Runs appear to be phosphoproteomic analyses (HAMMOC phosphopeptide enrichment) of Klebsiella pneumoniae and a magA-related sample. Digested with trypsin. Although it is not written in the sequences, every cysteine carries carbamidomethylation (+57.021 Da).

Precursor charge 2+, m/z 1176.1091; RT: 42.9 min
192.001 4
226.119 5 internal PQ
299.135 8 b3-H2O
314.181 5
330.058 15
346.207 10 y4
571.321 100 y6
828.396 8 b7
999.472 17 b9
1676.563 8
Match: SQTVHFQGNPVSVQGTIPQAGAK (possible, 60%)